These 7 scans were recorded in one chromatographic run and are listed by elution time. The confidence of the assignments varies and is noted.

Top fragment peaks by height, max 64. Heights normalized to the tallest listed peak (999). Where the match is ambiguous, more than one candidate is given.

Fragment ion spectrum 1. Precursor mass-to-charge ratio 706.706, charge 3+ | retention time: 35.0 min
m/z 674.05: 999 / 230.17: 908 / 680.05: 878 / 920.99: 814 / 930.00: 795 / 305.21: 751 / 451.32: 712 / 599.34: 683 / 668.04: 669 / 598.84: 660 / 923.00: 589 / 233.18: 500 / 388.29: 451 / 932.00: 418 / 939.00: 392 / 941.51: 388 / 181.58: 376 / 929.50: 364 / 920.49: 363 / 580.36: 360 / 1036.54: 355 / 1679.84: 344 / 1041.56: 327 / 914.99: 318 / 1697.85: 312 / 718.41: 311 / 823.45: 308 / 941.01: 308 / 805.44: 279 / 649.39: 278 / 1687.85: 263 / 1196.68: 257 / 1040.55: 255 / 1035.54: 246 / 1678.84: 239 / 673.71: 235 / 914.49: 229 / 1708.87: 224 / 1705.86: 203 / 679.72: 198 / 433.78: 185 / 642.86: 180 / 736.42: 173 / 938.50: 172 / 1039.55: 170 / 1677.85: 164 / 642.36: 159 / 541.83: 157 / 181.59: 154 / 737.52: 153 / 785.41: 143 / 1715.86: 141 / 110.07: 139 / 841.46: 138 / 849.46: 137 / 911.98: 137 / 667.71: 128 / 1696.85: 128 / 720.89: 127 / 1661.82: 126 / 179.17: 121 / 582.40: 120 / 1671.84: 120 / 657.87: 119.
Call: (tmtpro)-K(tmtpro)ESQDSSS(ph)EK(tmtpro) picked at isotope +1
Estimated probability: 80%
Not ruled out: (tmtpro)-K(tmtpro)ESQDSS(ph)SEK(tmtpro) picked at isotope +1 (5%); none of these (15%)
Organism: Plasmodium falciparum
Fragment ions for the leading candidate:
m/z 674.05: 999 <parent-H3PO4+++ M+1> / 230.17: 908 <unknown> / 680.05: 878 <unknown> / 920.99: 814 <unknown> / 930.00: 795 <unknown> / 305.21: 751 <cleaved tag> / 451.32: 712 <y1> / 599.34: 683 <b5++ M+1> / 668.04: 669 <unknown> / 598.84: 660 <b5++> / 923.00: 589 <unknown> / 233.18: 500 <unknown> / 388.29: 451 <unknown> / 932.00: 418 <unknown> / 939.00: 392 <unknown> / 941.51: 388 <unknown> / 181.58: 376 <unknown> / 929.50: 364 <unknown> / 920.49: 363 <unknown> / 580.36: 360 <y2> / 1036.54: 355 <unknown> / 1679.84: 344 <unknown> / 1041.56: 327 <unknown> / 914.99: 318 <unknown> / 1697.85: 312 <unknown> / 718.41: 311 <unknown> / 823.45: 308 <y5-H3PO4> / 941.01: 308 <unknown> / 805.44: 279 <unknown> / 649.39: 278 <y3-H3PO4> / 1687.85: 263 <unknown> / 1196.68: 257 <b5> / 1040.55: 255 <unknown> / 1035.54: 246 <unknown> / 1678.84: 239 <unknown> / 673.71: 235 <parent-H3PO4+++> / 914.49: 229 <unknown> / 1708.87: 224 <unknown> / 1705.86: 203 <unknown> / 679.72: 198 <unknown> / 433.78: 185 <b2++> / 642.86: 180 <b6++ M+1> / 736.42: 173 <y4-H3PO4> / 938.50: 172 <unknown> / 1039.55: 170 <unknown> / 1677.85: 164 <unknown> / 642.36: 159 <b6++> / 541.83: 157 <unknown> / 181.59: 154 <unknown> / 737.52: 153 <b1> / 785.41: 143 <unknown> / 1715.86: 141 <unknown> / 110.07: 139 <unknown> / 841.46: 138 <unknown> / 849.46: 137 <unknown> / 911.98: 137 <unknown> / 667.71: 128 <unknown> / 1696.85: 128 <unknown> / 720.89: 127 <unknown> / 1661.82: 126 <unknown> / 179.17: 121 <unknown> / 582.40: 120 <unknown> / 1671.84: 120 <unknown> / 657.87: 119 <unknown>.

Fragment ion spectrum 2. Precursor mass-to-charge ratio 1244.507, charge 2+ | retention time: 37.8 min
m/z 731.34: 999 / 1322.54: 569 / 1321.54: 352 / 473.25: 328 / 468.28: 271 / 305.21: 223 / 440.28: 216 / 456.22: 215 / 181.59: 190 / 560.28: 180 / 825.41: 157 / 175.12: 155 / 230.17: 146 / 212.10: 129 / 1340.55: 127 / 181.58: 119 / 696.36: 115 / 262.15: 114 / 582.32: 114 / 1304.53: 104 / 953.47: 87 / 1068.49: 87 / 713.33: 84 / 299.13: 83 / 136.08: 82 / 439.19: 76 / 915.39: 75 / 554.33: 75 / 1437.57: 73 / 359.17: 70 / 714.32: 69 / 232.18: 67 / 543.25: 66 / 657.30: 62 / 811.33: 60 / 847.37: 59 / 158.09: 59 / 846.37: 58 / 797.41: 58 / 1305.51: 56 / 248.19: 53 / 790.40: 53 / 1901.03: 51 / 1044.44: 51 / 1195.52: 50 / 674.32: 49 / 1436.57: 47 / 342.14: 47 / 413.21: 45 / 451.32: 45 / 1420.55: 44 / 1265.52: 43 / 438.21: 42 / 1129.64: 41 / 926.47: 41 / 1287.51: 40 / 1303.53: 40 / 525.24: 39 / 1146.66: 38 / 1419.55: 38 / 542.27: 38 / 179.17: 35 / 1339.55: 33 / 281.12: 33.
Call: (tmtpro)-YNNEQNGGYES(ph)DGNSPNSR picked at isotope +2
Estimated probability: 55%
Not ruled out: (tmtpro)-YNNEQN(deam)GGY(ph)ESDGNSPNSR picked at isotope +1 (30%)
Organism: Plasmodium falciparum
Fragment ions for the leading candidate:
m/z 731.34: 999 <y7> / 1322.54: 569 <y13-H3PO4 M+1> / 1321.54: 352 <y13-H3PO4> / 473.25: 328 <y4> / 468.28: 271 <b1> / 305.21: 223 <cleaved tag> / 440.28: 216 <a1> / 456.22: 215 <y4-NH3> / 181.59: 190 <unknown> / 560.28: 180 <y5> / 825.41: 157 <b4> / 175.12: 155 <y1> / 230.17: 146 <unknown> / 212.10: 129 <int. PN> / 1340.55: 127 <unknown> / 181.58: 119 <unknown> / 696.36: 115 <b3> / 262.15: 114 <y2> / 582.32: 114 <b2> / 1304.53: 104 <unknown> / 953.47: 87 <b5> / 1068.49: 87 <unknown> / 713.33: 84 <y7-H2O> / 299.13: 83 <int. NSP> / 136.08: 82 <immonium Y> / 439.19: 76 <unknown> / 915.39: 75 <y9-H3PO4> / 554.33: 75 <a2> / 1437.57: 73 <unknown> / 359.17: 70 <y3-NH3> / 714.32: 69 <y7-NH3> / 232.18: 67 <unknown> / 543.25: 66 <y5-NH3> / 657.30: 62 <y6-NH3> / 811.33: 60 <unknown> / 847.37: 59 <y8 M+1> / 158.09: 59 <y1-NH3> / 846.37: 58 <y8> / 797.41: 58 <a4> / 1305.51: 56 <unknown> / 248.19: 53 <unknown> / 790.40: 53 <unknown> / 1901.03: 51 <unknown> / 1044.44: 51 <y10-H3PO4> / 1195.52: 50 <unknown> / 674.32: 49 <y6> / 1436.57: 47 <unknown> / 342.14: 47 <unknown> / 413.21: 45 <unknown> / 451.32: 45 <unknown> / 1420.55: 44 <unknown> / 1265.52: 43 <unknown> / 438.21: 42 <unknown> / 1129.64: 41 <unknown> / 926.47: 41 <unknown> / 1287.51: 40 <unknown> / 1303.53: 40 <unknown> / 525.24: 39 <unknown> / 1146.66: 38 <unknown> / 1419.55: 38 <unknown> / 542.27: 38 <y5-H2O> / 179.17: 35 <unknown> / 1339.55: 33 <unknown> / 281.12: 33 <int. NSP-H2O>.

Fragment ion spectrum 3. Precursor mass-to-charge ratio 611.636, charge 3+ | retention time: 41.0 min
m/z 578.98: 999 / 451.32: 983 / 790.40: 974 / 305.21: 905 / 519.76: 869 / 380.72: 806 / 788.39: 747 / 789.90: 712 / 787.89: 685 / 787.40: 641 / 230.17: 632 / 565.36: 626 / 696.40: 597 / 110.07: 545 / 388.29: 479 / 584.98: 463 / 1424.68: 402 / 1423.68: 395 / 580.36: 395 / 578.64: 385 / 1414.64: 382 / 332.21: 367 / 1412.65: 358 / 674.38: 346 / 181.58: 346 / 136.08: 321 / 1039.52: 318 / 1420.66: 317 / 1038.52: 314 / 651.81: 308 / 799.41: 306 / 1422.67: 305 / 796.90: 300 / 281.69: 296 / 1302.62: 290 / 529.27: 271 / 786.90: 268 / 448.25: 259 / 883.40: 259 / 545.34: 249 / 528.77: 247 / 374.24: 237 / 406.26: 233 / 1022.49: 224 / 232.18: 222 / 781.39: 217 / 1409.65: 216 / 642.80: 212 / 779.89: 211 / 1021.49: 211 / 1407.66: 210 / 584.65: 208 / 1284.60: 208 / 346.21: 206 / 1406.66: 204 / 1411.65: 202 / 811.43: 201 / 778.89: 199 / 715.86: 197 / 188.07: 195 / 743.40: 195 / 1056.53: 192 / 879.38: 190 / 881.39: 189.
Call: (tmtpro)-TRES(ph)YDMNK(tmtpro) picked at isotope +1
Estimated probability: 99%
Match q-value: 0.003
Organism: Plasmodium falciparum
Fragment ions:
m/z 578.98: 999 <parent-H3PO4+++ M+1> / 451.32: 983 <y1> / 790.40: 974 <unknown> / 305.21: 905 <cleaved tag> / 519.76: 869 <b6-H3PO4++> / 380.72: 806 <b4-H3PO4++> / 788.39: 747 <unknown> / 789.90: 712 <unknown> / 787.89: 685 <unknown> / 787.40: 641 <unknown> / 230.17: 632 <unknown> / 565.36: 626 <y2> / 696.40: 597 <y3> / 110.07: 545 <unknown> / 388.29: 479 <unknown> / 584.98: 463 <unknown> / 1424.68: 402 <unknown> / 1423.68: 395 <unknown> / 580.36: 395 <unknown> / 578.64: 385 <parent-H3PO4+++> / 1414.64: 382 <unknown> / 332.21: 367 <unknown> / 1412.65: 358 <unknown> / 674.38: 346 <b3-NH3> / 181.58: 346 <unknown> / 136.08: 321 <immonium Y> / 1039.52: 318 <b6-H3PO4 M+1> / 1420.66: 317 <unknown> / 1038.52: 314 <b6-H3PO4> / 651.81: 308 <unknown> / 799.41: 306 <unknown> / 1422.67: 305 <unknown> / 796.90: 300 <unknown> / 281.69: 296 <b2++> / 1302.62: 290 <unknown> / 529.27: 271 <unknown> / 786.90: 268 <unknown> / 448.25: 259 <unknown> / 883.40: 259 <unknown> / 545.34: 249 <b2-NH3> / 528.77: 247 <unknown> / 374.24: 237 <unknown> / 406.26: 233 <b1> / 1022.49: 224 <unknown> / 232.18: 222 <unknown> / 781.39: 217 <unknown> / 1409.65: 216 <unknown> / 642.80: 212 <unknown> / 779.89: 211 <unknown> / 1021.49: 211 <unknown> / 1407.66: 210 <unknown> / 584.65: 208 <unknown> / 1284.60: 208 <unknown> / 346.21: 206 <b3++> / 1406.66: 204 <unknown> / 1411.65: 202 <unknown> / 811.43: 201 <y4> / 778.89: 199 <unknown> / 715.86: 197 <unknown> / 188.07: 195 <unknown> / 743.40: 195 <unknown> / 1056.53: 192 <unknown> / 879.38: 190 <unknown> / 881.39: 189 <unknown>.

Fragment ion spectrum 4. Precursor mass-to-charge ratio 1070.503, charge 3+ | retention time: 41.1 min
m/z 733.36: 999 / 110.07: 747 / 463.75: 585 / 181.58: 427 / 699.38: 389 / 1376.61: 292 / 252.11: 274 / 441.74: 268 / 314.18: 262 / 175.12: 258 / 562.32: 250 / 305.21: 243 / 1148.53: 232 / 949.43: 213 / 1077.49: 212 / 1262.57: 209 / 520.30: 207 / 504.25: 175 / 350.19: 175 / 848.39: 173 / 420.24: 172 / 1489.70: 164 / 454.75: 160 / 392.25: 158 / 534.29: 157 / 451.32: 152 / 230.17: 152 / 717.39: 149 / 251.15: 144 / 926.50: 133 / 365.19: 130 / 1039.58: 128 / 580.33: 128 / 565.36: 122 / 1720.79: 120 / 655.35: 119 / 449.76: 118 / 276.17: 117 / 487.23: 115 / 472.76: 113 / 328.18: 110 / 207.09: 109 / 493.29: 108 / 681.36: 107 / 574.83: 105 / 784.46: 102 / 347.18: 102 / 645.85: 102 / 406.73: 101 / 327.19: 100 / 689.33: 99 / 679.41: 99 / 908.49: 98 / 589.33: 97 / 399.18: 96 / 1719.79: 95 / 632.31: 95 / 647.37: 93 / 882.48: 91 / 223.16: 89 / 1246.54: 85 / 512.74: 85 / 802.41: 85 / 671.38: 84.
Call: (tmtpro)-STS(ph)HINLHNTTEINNAQTDTQNNTR picked at isotope +1
Estimated probability: 98%
Organism: Plasmodium falciparum
Fragment ions:
m/z 733.36: 999 <y6> / 110.07: 747 <immonium H> / 463.75: 585 <b6-H3PO4++> / 181.58: 427 <unknown> / 699.38: 389 <b4-H3PO4> / 1376.61: 292 <y12> / 252.11: 274 <int. HN> / 441.74: 268 <unknown> / 314.18: 262 <unknown> / 175.12: 258 <y1> / 562.32: 250 <b3-H3PO4> / 305.21: 243 <cleaved tag> / 1148.53: 232 <y10> / 949.43: 213 <y8> / 1077.49: 212 <y9> / 1262.57: 209 <y11> / 520.30: 207 <b7-H3PO4++> / 504.25: 175 <y4> / 350.19: 175 <b4-H3PO4++> / 848.39: 173 <y7> / 420.24: 172 <unknown> / 1489.70: 164 <unknown> / 454.75: 160 <unknown> / 392.25: 158 <b1> / 534.29: 157 <unknown> / 451.32: 152 <unknown> / 230.17: 152 <unknown> / 717.39: 149 <unknown> / 251.15: 144 <int. HI> / 926.50: 133 <b6-H3PO4> / 365.19: 130 <int. HIN> / 1039.58: 128 <b7-H3PO4> / 580.33: 128 <unknown> / 565.36: 122 <unknown> / 1720.79: 120 <b12 M+1> / 655.35: 119 <unknown> / 449.76: 118 <unknown> / 276.17: 117 <y2> / 487.23: 115 <y4-NH3> / 472.76: 113 <unknown> / 328.18: 110 <unknown> / 207.09: 109 <unknown> / 493.29: 108 <b2> / 681.36: 107 <unknown> / 574.83: 105 <unknown> / 784.46: 102 <unknown> / 347.18: 102 <unknown> / 645.85: 102 <b9-H3PO4++> / 406.73: 101 <b5-H3PO4++> / 327.19: 100 <unknown> / 689.33: 99 <unknown> / 679.41: 99 <unknown> / 908.49: 98 <unknown> / 589.33: 97 <unknown> / 399.18: 96 <b4++> / 1719.79: 95 <b12> / 632.31: 95 <y5> / 647.37: 93 <unknown> / 882.48: 91 <unknown> / 223.16: 89 <int. HI-CO> / 1246.54: 85 <unknown> / 512.74: 85 <b6++> / 802.41: 85 <unknown> / 671.38: 84 <unknown>.

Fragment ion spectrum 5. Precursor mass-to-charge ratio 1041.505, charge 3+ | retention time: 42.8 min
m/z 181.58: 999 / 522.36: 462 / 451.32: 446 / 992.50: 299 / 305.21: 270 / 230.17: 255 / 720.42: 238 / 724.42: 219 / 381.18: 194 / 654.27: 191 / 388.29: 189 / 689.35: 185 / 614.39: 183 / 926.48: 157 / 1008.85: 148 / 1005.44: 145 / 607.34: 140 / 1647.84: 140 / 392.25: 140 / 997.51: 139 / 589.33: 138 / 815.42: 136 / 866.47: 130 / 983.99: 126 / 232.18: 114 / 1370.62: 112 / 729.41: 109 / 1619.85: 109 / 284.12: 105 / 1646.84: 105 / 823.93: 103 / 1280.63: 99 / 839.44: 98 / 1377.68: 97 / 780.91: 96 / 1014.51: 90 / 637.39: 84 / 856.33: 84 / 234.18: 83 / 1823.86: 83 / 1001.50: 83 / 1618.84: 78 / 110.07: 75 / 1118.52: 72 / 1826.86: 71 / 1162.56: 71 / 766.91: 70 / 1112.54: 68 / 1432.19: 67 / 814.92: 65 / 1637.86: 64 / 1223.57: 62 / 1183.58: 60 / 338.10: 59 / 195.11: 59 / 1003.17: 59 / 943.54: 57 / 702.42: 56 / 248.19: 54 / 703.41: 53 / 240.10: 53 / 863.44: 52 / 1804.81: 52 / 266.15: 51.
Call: (tmtpro)-SNTLPRSNTSSGAS(ph)PPADASDSDAK(tmtpro) picked at isotope +1
Estimated probability: 65%
Not ruled out: (tmtpro)-SNTLPRSNTS(ph)SGASPPADASDSDAK(tmtpro) picked at isotope +1 (10%); (tmtpro)-SNTLPRSNTSS(ph)GASPPADASDSDAK(tmtpro) picked at isotope +1 (10%); (tmtpro)-SNTLPRS(ph)NTSSGASPPADASDSDAK(tmtpro) picked at isotope +1 (5%)
Organism: Plasmodium falciparum
Fragment ions for the leading candidate:
m/z 181.58: 999 <unknown> / 522.36: 462 <y2> / 451.32: 446 <y1> / 992.50: 299 <unknown> / 305.21: 270 <cleaved tag> / 230.17: 255 <unknown> / 720.42: 238 <b4> / 724.42: 219 <y4> / 381.18: 194 <int. PPAD> / 654.27: 191 <unknown> / 388.29: 189 <unknown> / 689.35: 185 <y11++> / 614.39: 183 <unknown> / 926.48: 157 <y6> / 1008.85: 148 <unknown> / 1005.44: 145 <unknown> / 607.34: 140 <b3> / 1647.84: 140 <b14-H3PO4 M+1> / 392.25: 140 <b1> / 997.51: 139 <y7> / 589.33: 138 <b3-H2O> / 815.42: 136 <unknown> / 866.47: 130 <unknown> / 983.99: 126 <unknown> / 232.18: 114 <unknown> / 1370.62: 112 <unknown> / 729.41: 109 <unknown> / 1619.85: 109 <unknown> / 284.12: 105 <int. PAD> / 1646.84: 105 <b14-H3PO4> / 823.93: 103 <b14-H3PO4++> / 1280.63: 99 <y10> / 839.44: 98 <y5> / 1377.68: 97 <y11> / 780.91: 96 <unknown> / 1014.51: 90 <unknown> / 637.39: 84 <y3> / 856.33: 84 <unknown> / 234.18: 83 <unknown> / 1823.86: 83 <b15-H2O> / 1001.50: 83 <unknown> / 1618.84: 78 <unknown> / 110.07: 75 <unknown> / 1118.52: 72 <unknown> / 1826.86: 71 <unknown> / 1162.56: 71 <unknown> / 766.91: 70 <unknown> / 1112.54: 68 <y8> / 1432.19: 67 <unknown> / 814.92: 65 <unknown> / 1637.86: 64 <unknown> / 1223.57: 62 <unknown> / 1183.58: 60 <y9> / 338.10: 59 <unknown> / 195.11: 59 <unknown> / 1003.17: 59 <unknown> / 943.54: 57 <unknown> / 702.42: 56 <b4-H2O> / 248.19: 54 <unknown> / 703.41: 53 <unknown> / 240.10: 53 <unknown> / 863.44: 52 <unknown> / 1804.81: 52 <unknown> / 266.15: 51 <int. PPA>.

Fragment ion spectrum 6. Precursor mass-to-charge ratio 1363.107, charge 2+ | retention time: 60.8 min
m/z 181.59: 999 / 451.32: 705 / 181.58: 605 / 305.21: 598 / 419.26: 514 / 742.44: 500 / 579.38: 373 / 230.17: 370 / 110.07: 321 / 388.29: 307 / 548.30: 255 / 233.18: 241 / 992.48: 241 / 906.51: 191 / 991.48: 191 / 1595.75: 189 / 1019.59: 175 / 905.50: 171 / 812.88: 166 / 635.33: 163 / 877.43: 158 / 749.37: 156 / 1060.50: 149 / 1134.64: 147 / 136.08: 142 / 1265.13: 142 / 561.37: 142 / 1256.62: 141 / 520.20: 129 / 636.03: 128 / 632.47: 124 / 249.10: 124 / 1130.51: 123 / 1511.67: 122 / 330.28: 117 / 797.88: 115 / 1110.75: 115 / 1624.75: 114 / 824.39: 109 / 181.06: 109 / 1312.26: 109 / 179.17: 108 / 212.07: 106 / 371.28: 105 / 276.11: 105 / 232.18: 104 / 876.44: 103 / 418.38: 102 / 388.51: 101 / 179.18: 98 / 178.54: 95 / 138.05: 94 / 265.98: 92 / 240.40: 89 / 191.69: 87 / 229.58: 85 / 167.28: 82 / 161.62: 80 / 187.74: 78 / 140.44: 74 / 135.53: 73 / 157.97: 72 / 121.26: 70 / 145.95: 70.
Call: (tmtpro)-NESNQNS(ph)S(ph)HENIYYQK(tmtpro) picked at isotope +2
Estimated probability: 95%
Organism: Plasmodium falciparum
Fragment ions:
m/z 181.59: 999 <unknown> / 451.32: 705 <y1> / 181.58: 605 <unknown> / 305.21: 598 <cleaved tag> / 419.26: 514 <b1> / 742.44: 500 <y3> / 579.38: 373 <y2> / 230.17: 370 <unknown> / 110.07: 321 <immonium H> / 388.29: 307 <unknown> / 548.30: 255 <b2> / 233.18: 241 <unknown> / 992.48: 241 <b6 M+1> / 906.51: 191 <y4 M+1> / 991.48: 191 <b6> / 1595.75: 189 <unknown> / 1019.59: 175 <unknown> / 905.50: 171 <y4> / 812.88: 166 <unknown> / 635.33: 163 <b3> / 877.43: 158 <b5> / 749.37: 156 <b4> / 1060.50: 149 <b7-H3PO4> / 1134.64: 147 <unknown> / 136.08: 142 <immonium Y> / 1265.13: 142 <unknown> / 561.37: 142 <y2-H2O> / 1256.62: 141 <unknown> / 520.20: 129 <unknown> / 636.03: 128 <unknown> / 632.47: 124 <unknown> / 249.10: 124 <unknown> / 1130.51: 123 <unknown> / 1511.67: 122 <unknown> / 330.28: 117 <unknown> / 797.88: 115 <unknown> / 1110.75: 115 <unknown> / 1624.75: 114 <unknown> / 824.39: 109 <unknown> / 181.06: 109 <unknown> / 1312.26: 109 <unknown> / 179.17: 108 <unknown> / 212.07: 106 <unknown> / 371.28: 105 <unknown> / 276.11: 105 <unknown> / 232.18: 104 <unknown> / 876.44: 103 <unknown> / 418.38: 102 <unknown> / 388.51: 101 <unknown> / 179.18: 98 <unknown> / 178.54: 95 <unknown> / 138.05: 94 <unknown> / 265.98: 92 <unknown> / 240.40: 89 <unknown> / 191.69: 87 <unknown> / 229.58: 85 <unknown> / 167.28: 82 <unknown> / 161.62: 80 <unknown> / 187.74: 78 <unknown> / 140.44: 74 <unknown> / 135.53: 73 <unknown> / 157.97: 72 <unknown> / 121.26: 70 <unknown> / 145.95: 70 <unknown>.

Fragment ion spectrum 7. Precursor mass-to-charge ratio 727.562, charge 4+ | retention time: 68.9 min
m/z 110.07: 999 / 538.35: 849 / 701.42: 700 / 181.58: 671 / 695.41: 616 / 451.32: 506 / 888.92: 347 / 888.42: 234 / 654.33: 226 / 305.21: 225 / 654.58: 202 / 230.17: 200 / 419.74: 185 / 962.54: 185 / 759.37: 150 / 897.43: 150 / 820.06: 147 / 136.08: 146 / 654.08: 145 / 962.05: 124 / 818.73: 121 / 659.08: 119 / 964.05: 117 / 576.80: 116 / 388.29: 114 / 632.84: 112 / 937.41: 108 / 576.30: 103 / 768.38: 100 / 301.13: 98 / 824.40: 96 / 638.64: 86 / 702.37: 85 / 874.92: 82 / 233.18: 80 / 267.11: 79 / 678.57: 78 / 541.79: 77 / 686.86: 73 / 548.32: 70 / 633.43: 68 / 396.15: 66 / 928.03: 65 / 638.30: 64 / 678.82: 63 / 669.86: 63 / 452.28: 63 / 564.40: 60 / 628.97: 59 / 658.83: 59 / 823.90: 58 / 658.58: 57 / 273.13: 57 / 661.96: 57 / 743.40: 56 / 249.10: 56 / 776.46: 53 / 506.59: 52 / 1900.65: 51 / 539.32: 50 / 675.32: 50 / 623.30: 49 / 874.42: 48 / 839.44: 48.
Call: (tmtpro)-FSYHSRS(ph)IS(ph)S(ph)DEEHYSK(tmtpro)
Estimated probability: 85%
Not ruled out: (tmtpro)-FSYHS(ph)RSIS(ph)S(ph)DEEHYSK(tmtpro) (10%)
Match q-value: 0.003
Organism: Plasmodium falciparum
Fragment ions for the leading candidate:
m/z 110.07: 999 <immonium H> / 538.35: 849 <y2> / 701.42: 700 <y3> / 181.58: 671 <unknown> / 695.41: 616 <unknown> / 451.32: 506 <y1> / 888.92: 347 <unknown> / 888.42: 234 <unknown> / 654.33: 226 <unknown> / 305.21: 225 <cleaved tag> / 654.58: 202 <unknown> / 230.17: 200 <unknown> / 419.74: 185 <y4++> / 962.54: 185 <unknown> / 759.37: 150 <unknown> / 897.43: 150 <unknown> / 820.06: 147 <unknown> / 136.08: 146 <immonium Y> / 654.08: 145 <unknown> / 962.05: 124 <unknown> / 818.73: 121 <unknown> / 659.08: 119 <unknown> / 964.05: 117 <unknown> / 576.80: 116 <b7-H3PO4++ M+1> / 388.29: 114 <unknown> / 632.84: 112 <b8-H3PO4++> / 937.41: 108 <unknown> / 576.30: 103 <b7-H3PO4++> / 768.38: 100 <unknown> / 301.13: 98 <unknown> / 824.40: 96 <unknown> / 638.64: 86 <unknown> / 702.37: 85 <b3> / 874.92: 82 <unknown> / 233.18: 80 <unknown> / 267.11: 79 <unknown> / 678.57: 78 <unknown> / 541.79: 77 <b6++> / 686.86: 73 <unknown> / 548.32: 70 <unknown> / 633.43: 68 <unknown> / 396.15: 66 <int. EEH> / 928.03: 65 <unknown> / 638.30: 64 <unknown> / 678.82: 63 <unknown> / 669.86: 63 <unknown> / 452.28: 63 <b1> / 564.40: 60 <unknown> / 628.97: 59 <unknown> / 658.83: 59 <unknown> / 823.90: 58 <unknown> / 658.58: 57 <unknown> / 273.13: 57 <unknown> / 661.96: 57 <unknown> / 743.40: 56 <unknown> / 249.10: 56 <unknown> / 776.46: 53 <unknown> / 506.59: 52 <unknown> / 1900.65: 51 <unknown> / 539.32: 50 <b2> / 675.32: 50 <unknown> / 623.30: 49 <unknown> / 874.42: 48 <unknown> / 839.44: 48 <b4>.

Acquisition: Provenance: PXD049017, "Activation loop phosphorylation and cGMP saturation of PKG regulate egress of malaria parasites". Sample organism: Plasmodium falciparum 3D7. Sample details: strain: 3D7; material: schizonts; treatment: compound 2 for 2 h then washout for 15 min; extract: phosphopeptides (SMOAC TiO2 and Fe-NTA), high pH reversed-phase fraction; tmt mix: PKG-GFP control, pkg T695A and pkg T695E lines (rapamycin treated), 3 biological x 2 technical replicates; fraction: 4. The sample was digested using trypsin. Fragmentation: HCD; instrument: Orbitrap Eclipse.